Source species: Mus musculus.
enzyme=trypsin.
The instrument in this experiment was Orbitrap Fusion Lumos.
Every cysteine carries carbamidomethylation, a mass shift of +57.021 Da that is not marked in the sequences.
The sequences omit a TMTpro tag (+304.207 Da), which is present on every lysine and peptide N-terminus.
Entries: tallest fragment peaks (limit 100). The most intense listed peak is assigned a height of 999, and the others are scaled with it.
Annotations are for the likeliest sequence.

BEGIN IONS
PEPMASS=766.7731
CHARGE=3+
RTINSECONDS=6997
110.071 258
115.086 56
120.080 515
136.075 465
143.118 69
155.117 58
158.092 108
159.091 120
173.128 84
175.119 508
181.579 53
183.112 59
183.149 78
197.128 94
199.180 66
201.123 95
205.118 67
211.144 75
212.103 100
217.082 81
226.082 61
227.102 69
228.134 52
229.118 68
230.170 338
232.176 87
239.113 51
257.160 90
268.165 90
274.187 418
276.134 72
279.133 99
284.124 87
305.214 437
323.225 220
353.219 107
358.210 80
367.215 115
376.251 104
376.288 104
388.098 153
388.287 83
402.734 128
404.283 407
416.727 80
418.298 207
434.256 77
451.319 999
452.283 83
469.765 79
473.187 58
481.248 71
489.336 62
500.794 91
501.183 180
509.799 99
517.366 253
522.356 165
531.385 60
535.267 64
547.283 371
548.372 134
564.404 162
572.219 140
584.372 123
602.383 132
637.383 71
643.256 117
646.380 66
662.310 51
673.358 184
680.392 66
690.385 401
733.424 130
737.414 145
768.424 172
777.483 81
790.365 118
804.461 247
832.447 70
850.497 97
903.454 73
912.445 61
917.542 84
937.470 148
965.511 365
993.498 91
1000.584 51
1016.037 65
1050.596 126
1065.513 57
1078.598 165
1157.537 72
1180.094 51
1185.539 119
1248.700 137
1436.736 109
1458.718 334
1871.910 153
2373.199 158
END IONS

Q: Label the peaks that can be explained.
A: [(451.319, "y1"), (305.214, "intact tag"), (404.283, "b1"), (804.461, "b5"), (768.424, "y4"), (522.356, "y2"), (602.383, "b3"), (733.424, "b4"), (584.372, "b3-H2O"), (376.288, "a1"), (917.542, "b6"), (637.383, "y3"), (1000.584, "b7-H2O")]

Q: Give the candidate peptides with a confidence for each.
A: VPTMALTVGVGTVMDAK
Match confidence: 99%

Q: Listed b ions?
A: b1, b3, b4, b5 and b6.

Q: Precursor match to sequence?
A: The calculated value is m/z 766.7734, and the resulting error is -0.4 ppm.